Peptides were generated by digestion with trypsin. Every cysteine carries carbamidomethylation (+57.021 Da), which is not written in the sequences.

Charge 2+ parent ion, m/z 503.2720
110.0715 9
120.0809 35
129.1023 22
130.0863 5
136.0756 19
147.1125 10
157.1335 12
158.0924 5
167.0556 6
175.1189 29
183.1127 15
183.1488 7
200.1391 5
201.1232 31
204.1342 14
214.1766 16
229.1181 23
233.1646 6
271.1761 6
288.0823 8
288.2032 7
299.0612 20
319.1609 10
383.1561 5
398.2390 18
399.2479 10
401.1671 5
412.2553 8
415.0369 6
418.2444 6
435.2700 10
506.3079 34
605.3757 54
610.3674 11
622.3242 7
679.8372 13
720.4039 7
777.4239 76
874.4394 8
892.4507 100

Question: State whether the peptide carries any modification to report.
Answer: No modification to report.

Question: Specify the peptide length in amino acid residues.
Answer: Peptide length = 9 residues.

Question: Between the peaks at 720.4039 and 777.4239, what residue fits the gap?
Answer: The spacing comes out at 57.0200. That corresponds to glycine (G), residue mass 57.0215.

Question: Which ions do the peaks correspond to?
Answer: 175.1189: y1+ +R, 288.2032: y2+ +I, 435.2700: y3+ +F, 506.3079: y4+ +A, 605.3757: y5+ +V, 720.4039: y6+ +D, 777.4239: y7+ +G, 892.4507: y8+ +D, 229.1181: b2+ +ID, 401.1671: b4+ +GD, 158.0924: y1-NH3+, 271.1761: y2-NH3+, 418.2444: y3-NH3+, 874.4394: y8-H2O+, 383.1561: b4-H2O+, 201.1232: a2+, 288.0823: internal-DGD, 120.0809: F immonium

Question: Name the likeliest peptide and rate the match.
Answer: IDGDVAFIR
Conf.: 0.99
Close rivals: none

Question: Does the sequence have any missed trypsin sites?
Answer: There are none.

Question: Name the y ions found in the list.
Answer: y1, y2, y3, y4, y5, y6, y7 and y8.

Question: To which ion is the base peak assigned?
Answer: The signal at m/z 892.4507 is annotated y8+: the last 8 residues (DGDVAFIR), charge 1+.